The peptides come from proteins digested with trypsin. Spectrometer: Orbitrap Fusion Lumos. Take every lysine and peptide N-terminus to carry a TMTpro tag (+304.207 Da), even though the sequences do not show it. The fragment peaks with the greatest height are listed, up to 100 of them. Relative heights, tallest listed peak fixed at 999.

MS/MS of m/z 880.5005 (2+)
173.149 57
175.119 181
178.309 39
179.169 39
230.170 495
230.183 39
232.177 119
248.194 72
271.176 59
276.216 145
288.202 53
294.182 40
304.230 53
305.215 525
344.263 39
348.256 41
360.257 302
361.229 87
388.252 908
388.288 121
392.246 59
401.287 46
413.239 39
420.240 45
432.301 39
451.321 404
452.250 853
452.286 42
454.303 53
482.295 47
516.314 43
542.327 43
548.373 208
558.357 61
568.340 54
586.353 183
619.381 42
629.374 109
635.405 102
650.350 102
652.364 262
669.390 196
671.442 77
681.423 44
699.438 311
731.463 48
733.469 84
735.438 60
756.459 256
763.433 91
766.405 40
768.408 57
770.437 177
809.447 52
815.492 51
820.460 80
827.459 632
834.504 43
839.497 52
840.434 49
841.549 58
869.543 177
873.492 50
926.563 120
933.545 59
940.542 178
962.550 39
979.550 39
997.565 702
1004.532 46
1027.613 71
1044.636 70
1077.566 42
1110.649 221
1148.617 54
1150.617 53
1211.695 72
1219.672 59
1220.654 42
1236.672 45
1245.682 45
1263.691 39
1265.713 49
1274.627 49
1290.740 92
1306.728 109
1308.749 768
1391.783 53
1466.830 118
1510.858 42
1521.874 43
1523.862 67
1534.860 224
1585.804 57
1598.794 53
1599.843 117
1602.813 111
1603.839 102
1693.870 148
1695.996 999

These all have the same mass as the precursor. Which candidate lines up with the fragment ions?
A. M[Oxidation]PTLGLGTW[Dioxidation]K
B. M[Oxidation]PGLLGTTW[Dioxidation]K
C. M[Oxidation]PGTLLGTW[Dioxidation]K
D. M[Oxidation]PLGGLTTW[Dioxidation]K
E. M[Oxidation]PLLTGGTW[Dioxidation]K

Answer: A

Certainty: 0.90
Interpreted peaks: b1 (452.250) | y9 (1308.749) | y6 (997.565) | y4 (827.459) | cleaved tag (305.215) | y1 (451.321) | b4-CH4SO (699.438) | y2-NH3 (652.364) | b5-CH4SO (756.459) | y7 (1110.649) | y2 (669.390) | b3-CH4SO (586.353) | y5 (940.542) | b6-CH4SO (869.543) | y3 (770.437) | b7-CH4SO (926.563) | b3 (650.350) | y9-H2O (1290.740) | b4 (763.433) | b5 (820.460) | y8 (1211.695) | b8-CH4SO (1027.613) | a4 (735.438) | b6 (933.545) | y4-H2O (809.447) | PTLGL internal (482.295) | b9-CH4SO (1245.682) | y6-H2O (979.550)